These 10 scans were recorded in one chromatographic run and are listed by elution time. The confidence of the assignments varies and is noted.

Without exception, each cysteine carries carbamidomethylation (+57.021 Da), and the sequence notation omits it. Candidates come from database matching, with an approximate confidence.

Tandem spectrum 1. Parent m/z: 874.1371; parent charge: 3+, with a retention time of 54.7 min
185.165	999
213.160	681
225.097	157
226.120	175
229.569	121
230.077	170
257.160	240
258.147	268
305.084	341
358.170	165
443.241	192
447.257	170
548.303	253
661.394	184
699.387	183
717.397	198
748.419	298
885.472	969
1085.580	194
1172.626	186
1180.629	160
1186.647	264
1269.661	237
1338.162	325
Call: VINDKFGIVEGLM[Oxidation]TTVHSITATQK with an M+2 precursor, 90%
Chemical formula: C115H192N30O37S; Backbone bonds with an ion: 10 of 23
Interpreted peaks: 447.257 y4 | 548.303 y5 | 661.394 y6 | 748.419 y7 | 885.472 y8 | 443.241 y8++ | 1085.580 y10 | 1186.647 y11 | 213.160 b2 | 717.397 b6 | 1172.626 b11 | 257.160 y2-H2O | 258.147 y2-NH3 | 699.387 b6-H2O | 185.165 a2 | 225.097 HS internal | 230.077 ND internal | 358.170 NDK internal

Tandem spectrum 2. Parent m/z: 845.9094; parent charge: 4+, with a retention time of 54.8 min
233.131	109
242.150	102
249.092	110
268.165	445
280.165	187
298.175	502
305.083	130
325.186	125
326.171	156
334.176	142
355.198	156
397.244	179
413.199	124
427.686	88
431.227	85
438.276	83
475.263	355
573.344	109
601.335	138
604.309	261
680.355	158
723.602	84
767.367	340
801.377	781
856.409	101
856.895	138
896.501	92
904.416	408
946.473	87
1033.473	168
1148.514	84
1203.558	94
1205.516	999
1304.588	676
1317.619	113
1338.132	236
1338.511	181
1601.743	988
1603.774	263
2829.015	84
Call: GIYPAVSPLDSTSTM[Oxidation]LQPSIVGDEHYETAQR with an M+2 precursor, 80%; GIYPAVSPLDSTSTM[Oxidation]LQ[Deamidated]PSIVGDEHYETAQR with an M+1 precursor, 10%
The extra dalton could be deamidation or an isotope peak.
Interpreted peaks, assuming the first: 475.263 y4 | 604.309 y5 | 767.367 y6 | 904.416 y7 | 1033.473 y8 | 1148.514 y9 | 1205.516 y10 | 1304.588 y11 | 1601.743 y14 | 801.377 y14++ | 334.176 b3 | 431.227 b4 | 601.335 b6 | 856.409 y15-H2O++ | 856.895 y15-NH3++ | 242.150 LQ internal | 249.092 TM[Oxidation] internal | 268.165 PAV internal | 280.165 SPL-H2O internal | 298.175 SPL internal | 326.171 PLD internal | 355.198 PAVS internal | 397.244 VSPL internal

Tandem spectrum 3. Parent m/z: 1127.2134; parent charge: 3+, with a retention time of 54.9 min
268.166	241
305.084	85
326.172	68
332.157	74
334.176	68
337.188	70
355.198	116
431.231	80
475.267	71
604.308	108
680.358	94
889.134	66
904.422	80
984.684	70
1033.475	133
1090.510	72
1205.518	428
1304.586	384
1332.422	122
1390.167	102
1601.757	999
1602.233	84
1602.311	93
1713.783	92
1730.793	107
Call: GIYPAVSPLDSTSTM[Oxidation]LQPSIVGDEHYETAQR with an M+1 precursor, 85%; other, 15%
Chemical formula: C146H228N38O52S; Backbone bonds with an ion: 9 of 30
Interpreted peaks: 475.267 y4 | 604.308 y5 | 904.422 y7 | 1033.475 y8 | 1205.518 y10 | 1304.586 y11 | 1601.757 y14 | 334.176 b3 | 431.231 b4 | 268.166 PAV internal | 326.172 PLD internal | 355.198 PAVS internal

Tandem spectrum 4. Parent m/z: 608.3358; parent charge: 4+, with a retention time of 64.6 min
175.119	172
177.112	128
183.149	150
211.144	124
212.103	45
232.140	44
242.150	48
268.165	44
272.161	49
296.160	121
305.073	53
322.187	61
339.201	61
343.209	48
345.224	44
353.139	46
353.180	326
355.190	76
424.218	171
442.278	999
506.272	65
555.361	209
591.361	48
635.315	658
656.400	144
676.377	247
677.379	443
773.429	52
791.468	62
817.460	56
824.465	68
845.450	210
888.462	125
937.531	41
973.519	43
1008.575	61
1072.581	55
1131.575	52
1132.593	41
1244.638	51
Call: RSVYEPLQTGLIAIDAM[Oxidation]IPIGR with an M+1 precursor, 90%; RSVYEPLQTGLIAIDSMIPIGR with an M+1 precursor, 10%
Another sequence also explains some of the peaks.
Chemical formula: C108H181N29O32S; Backbone bonds with an ion: 14 of 21
Interpreted peaks, assuming the first: 175.119 y1 | 232.140 y2 | 345.224 y3 | 442.278 y4 | 555.361 y5 | 773.429 y7 | 888.462 y8 | 1072.581 y10 | 343.209 b3 | 506.272 b4 | 635.315 b5 | 845.450 b7 | 973.519 b8 | 1131.575 b10 | 824.465 y8-CH4SO | 817.460 a7 | 183.149 PL-CO internal | 211.144 PL internal | 242.150 LQ internal | 268.165 PIG internal | 272.161 TGL internal | 339.201 PLQ internal

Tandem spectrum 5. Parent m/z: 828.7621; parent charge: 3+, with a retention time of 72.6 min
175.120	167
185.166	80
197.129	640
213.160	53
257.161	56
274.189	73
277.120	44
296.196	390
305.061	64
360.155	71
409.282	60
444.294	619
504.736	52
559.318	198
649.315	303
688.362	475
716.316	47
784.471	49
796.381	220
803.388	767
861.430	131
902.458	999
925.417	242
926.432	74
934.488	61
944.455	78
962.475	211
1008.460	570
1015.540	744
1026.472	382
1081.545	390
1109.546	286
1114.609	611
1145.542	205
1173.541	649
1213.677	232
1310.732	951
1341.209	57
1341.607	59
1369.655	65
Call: RM[Oxidation]PTFFETFPVVLVDEDGIVR with an M+1 precursor, 99%
Chemical formula: C114H175N27O33S; Backbone bonds with an ion: 15 of 20
Interpreted peaks: 175.120 y1 | 274.189 y2 | 444.294 y4 | 559.318 y5 | 688.362 y6 | 803.388 y7 | 902.458 y8 | 1015.540 y9 | 1114.609 y10 | 1213.677 y11 | 1310.732 y12 | 649.315 b5 | 796.381 b6 | 925.417 b7 | 1026.472 b8 | 1173.541 b9 | 1369.655 b11 | 257.161 y2-NH3 | 861.430 b7-CH4SO | 962.475 b8-CH4SO | 1008.460 b8-H2O | 504.736 b8-H2O++ | 1109.546 b9-CH4SO | 1145.542 a9 | 185.166 VL-CO internal | 197.129 PV internal | 213.160 VL internal | 277.120 FE internal | 296.196 PVV internal | 409.282 PVVL internal

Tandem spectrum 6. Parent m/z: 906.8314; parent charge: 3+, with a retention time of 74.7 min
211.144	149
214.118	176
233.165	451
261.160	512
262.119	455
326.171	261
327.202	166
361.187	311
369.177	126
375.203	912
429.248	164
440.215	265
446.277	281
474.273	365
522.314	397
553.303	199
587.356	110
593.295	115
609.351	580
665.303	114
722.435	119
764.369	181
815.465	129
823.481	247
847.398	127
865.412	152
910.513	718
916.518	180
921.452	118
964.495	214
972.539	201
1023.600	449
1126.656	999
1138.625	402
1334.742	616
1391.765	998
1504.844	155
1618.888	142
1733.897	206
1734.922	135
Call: IFNVLGEPIDNLGPVDISTISPIHR with an M+2 precursor, 99%
Chemical formula: C123H198N32O37; Backbone bonds with an ion: 17 of 24
Interpreted peaks: 522.314 y4 | 609.351 y5 | 722.435 y6 | 823.481 y7 | 910.513 y8 | 1023.600 y9 | 1138.625 y10 | 1334.742 y12 | 1391.765 y13 | 1504.844 y14 | 1618.888 y15 | 1733.897 y16 | 972.539 y18++ | 261.160 b2 | 375.203 b3 | 474.273 b4 | 587.356 b5 | 233.165 a2 | 446.277 a4 | 211.144 PI internal | 214.118 NV internal | 262.119 FN internal | 326.171 PID internal | 327.202 NVL internal | 361.187 FNV internal | 369.177 GPVD internal | 440.215 PIDN internal | 553.303 PIDNL internal

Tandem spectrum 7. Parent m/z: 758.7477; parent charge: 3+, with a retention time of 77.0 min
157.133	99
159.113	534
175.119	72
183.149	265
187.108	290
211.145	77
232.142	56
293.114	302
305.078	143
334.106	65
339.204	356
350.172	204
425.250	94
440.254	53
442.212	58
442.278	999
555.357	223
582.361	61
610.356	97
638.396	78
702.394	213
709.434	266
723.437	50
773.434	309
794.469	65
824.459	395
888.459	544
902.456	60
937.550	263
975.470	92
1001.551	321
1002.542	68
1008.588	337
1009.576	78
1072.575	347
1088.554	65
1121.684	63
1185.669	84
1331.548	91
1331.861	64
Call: SVYEPLQTGLIAIDAM[Oxidation]IPIGR with an M+1 precursor, 98%
Chemical formula: C102H169N25O31S; Backbone bonds with an ion: 13 of 20
Interpreted peaks: 175.119 y1 | 232.142 y2 | 442.278 y4 | 555.357 y5 | 702.394 y6 | 773.434 y7 | 888.459 y8 | 1001.551 y9 | 1072.575 y10 | 1185.669 y11 | 187.108 b2 | 350.172 b3 | 975.470 b9 | 1088.554 b10 | 425.250 y4-NH3 | 638.396 y6-CH4SO | 709.434 y7-CH4SO | 824.459 y8-CH4SO | 937.550 y9-CH4SO | 1008.588 y10-CH4SO | 159.113 a2 | 183.149 PL-CO internal | 211.145 PL internal | 293.114 YE internal | 334.106 DAM[Oxidation] internal | 339.204 PLQ internal | 610.356 PLQTGL internal

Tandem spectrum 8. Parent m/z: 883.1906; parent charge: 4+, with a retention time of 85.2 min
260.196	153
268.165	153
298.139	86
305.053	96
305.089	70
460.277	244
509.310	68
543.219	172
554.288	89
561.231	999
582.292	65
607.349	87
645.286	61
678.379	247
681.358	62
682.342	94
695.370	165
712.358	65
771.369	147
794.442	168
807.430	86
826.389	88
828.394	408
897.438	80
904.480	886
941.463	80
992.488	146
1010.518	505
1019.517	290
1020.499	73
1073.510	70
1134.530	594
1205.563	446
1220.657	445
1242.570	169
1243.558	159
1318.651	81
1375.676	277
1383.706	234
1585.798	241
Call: VAGGPLGEITDPLYPGGSFDPLGLADDPEAFAELK with an M+1 precursor, 99%
Chemical formula: C161H242N36O53; Backbone bonds with an ion: 17 of 34
Interpreted peaks: 260.196 y2 | 460.277 y4 | 607.349 y5 | 678.379 y6 | 807.430 y7 | 904.480 y8 | 1019.517 y9 | 1134.530 y10 | 1205.563 y11 | 1318.651 y12 | 1375.676 y13 | 1585.798 y15 | 1073.510 y21++ | 681.358 b8 | 794.442 b9 | 1010.518 b11 | 1220.657 b13 | 1383.706 b14 | 992.488 b11-H2O | 268.165 GPL internal | 298.139 PEA internal | 561.231 PGGSFD internal | 645.286 PEAFAE internal

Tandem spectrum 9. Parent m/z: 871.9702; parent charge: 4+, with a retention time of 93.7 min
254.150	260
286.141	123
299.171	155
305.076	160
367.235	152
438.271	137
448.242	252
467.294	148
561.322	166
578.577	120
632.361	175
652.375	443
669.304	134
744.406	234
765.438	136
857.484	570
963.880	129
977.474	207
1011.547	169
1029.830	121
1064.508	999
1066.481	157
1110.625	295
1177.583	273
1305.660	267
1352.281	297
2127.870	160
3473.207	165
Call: IQGIGAGFIPGVLEVGLIDEVIQVSSEEAIETAK with an M+3 precursor, 60%; IQGIGAGFIPGVLEVGLIDEVIQ[Deamidated]VSSEEAIETAK with an M+2 precursor, 30%
The extra dalton could be deamidation or an isotope peak.
Interpreted peaks, assuming the first: 448.242 y4 | 561.322 y5 | 632.361 y6 | 977.474 y9 | 1064.508 y10 | 299.171 b3 | 744.406 b8 | 857.484 b9 | 1011.547 b11 | 1110.625 b12 | 254.150 PGV internal | 286.141 EVG internal | 367.235 IPGV internal

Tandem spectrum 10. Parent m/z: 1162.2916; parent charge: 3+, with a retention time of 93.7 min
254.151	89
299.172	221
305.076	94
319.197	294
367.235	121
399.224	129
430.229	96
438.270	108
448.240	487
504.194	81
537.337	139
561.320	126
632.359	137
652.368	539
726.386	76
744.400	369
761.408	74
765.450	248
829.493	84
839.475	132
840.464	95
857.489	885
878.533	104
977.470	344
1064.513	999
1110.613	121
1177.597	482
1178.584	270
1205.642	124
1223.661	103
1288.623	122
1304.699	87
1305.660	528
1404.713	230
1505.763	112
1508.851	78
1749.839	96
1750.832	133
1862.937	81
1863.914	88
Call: IQGIGAGFIPGVLEVGLIDEVIQVSSEEAIETAK with an M+3 precursor, 90%
Chemical formula: C156H257N37O52; Backbone bonds with an ion: 13 of 33
Interpreted peaks: 319.197 y3 | 448.240 y4 | 561.320 y5 | 632.359 y6 | 761.408 y7 | 977.470 y9 | 1064.513 y10 | 1404.713 y13 | 299.172 b3 | 744.400 b8 | 857.489 b9 | 1110.613 b12 | 1508.851 b16 | 430.229 y4-H2O | 1304.699 y25-NH3++ | 726.386 b8-H2O | 839.475 b9-H2O | 840.464 b9-NH3 | 829.493 a9 | 254.151 PGV internal | 367.235 IPGV internal | 399.224 GVLE internal

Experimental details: Proteolysis was carried out with trypsin. Acquisition details: instrument Q Exactive HF, fragmentation HCD.